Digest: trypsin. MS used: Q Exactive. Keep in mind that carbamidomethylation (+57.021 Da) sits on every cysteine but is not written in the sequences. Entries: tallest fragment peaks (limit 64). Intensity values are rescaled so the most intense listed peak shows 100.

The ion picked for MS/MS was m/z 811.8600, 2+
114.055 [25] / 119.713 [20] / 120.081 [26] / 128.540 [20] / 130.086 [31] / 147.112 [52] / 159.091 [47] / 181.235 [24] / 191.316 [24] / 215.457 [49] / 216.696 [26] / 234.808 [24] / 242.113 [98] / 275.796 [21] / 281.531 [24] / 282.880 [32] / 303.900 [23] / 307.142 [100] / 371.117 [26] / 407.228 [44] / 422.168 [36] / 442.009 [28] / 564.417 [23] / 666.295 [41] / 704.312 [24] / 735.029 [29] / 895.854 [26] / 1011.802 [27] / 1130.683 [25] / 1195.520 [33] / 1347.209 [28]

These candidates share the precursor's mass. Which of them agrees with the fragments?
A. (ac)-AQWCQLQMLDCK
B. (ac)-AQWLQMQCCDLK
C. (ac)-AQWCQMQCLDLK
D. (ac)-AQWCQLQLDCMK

A

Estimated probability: 0.99
Ion assignments: y2 at 307.14; b2 at 242.11; y1 at 147.11; W immonium at 159.09; y5 at 666.30; y3 at 422.17; y9 at 1195.52; y1-NH3 at 130.09; b1 at 114.06